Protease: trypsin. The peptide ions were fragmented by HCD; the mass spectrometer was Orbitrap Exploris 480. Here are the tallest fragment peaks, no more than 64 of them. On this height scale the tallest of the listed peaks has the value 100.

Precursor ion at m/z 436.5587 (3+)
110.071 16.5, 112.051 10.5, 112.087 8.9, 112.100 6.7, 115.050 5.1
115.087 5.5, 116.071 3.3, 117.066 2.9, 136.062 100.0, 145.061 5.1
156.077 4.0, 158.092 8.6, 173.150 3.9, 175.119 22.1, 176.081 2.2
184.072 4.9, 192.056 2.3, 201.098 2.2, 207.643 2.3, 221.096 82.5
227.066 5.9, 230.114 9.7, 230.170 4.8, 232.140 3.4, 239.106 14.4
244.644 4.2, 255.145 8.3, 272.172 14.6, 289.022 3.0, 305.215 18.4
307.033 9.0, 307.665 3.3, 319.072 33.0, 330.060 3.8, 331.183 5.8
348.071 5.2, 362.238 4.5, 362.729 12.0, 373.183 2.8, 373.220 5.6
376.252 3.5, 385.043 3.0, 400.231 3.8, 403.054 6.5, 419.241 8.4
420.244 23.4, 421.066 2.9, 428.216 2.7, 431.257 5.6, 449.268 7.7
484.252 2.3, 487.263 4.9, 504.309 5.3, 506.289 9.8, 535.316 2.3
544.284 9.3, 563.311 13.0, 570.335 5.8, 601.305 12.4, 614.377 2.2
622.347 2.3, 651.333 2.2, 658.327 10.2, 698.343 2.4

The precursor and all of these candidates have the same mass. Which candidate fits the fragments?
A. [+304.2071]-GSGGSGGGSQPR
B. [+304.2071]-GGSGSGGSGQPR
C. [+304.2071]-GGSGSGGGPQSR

[+304.2071]-GSGGSGGGSQPR, listed as A. In terms of matched b and y ions, the counts are 12 for A, 10 for B and 9 for C.

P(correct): 99%
Explained peaks: 112.087 [Imm-R-17]; 158.092 [y1-17]; 175.119 [y1]; 255.145 [y2-17]; 272.172 [y2]; 305.215 [whole tag]; 362.238 [b1]; 373.183 [y8^2]; 400.231 [y3]; 431.257 [b2-18]; 449.268 [b2]; 487.263 [y4]; 506.289 [b3]; 535.316 [a4]; 544.284 [y5]; 563.311 [b4]; 601.305 [y6]; 658.327 [y7]